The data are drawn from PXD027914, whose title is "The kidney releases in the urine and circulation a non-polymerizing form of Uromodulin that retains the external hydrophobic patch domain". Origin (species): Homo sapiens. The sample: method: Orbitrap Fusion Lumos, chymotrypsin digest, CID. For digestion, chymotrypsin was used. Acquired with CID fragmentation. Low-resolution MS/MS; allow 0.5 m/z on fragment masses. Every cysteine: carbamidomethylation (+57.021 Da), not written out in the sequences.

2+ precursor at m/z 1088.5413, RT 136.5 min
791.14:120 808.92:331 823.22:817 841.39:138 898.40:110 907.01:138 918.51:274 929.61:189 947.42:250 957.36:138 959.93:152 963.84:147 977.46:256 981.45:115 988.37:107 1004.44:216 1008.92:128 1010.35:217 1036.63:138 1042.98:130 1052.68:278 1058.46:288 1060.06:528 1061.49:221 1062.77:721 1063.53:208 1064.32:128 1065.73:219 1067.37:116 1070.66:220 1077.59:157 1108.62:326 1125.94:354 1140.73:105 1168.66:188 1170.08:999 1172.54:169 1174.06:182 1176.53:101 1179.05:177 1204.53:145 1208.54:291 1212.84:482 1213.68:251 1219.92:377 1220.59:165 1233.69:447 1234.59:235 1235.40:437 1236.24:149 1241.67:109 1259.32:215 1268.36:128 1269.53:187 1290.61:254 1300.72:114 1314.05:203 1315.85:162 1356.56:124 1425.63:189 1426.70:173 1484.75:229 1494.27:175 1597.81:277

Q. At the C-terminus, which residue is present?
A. Phenylalanine [F].

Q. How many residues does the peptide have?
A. 21 residues.

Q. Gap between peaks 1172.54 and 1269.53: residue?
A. The difference is 96.99, which corresponds to proline (P), residue mass 97.05.

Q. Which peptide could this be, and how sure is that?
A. SLVDVMQREGGPSQIGDALGF
Match confidence: 99%

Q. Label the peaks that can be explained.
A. 929.61 b8, 1004.44 y10, 1058.46 b9, 1061.49 y11, 1172.54 b11, 1269.53 b12, 1356.56 b13, 1484.75 b14, 1597.81 b15

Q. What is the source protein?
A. von Willebrand factor (VWF, P04275), residues 1756 to 1776.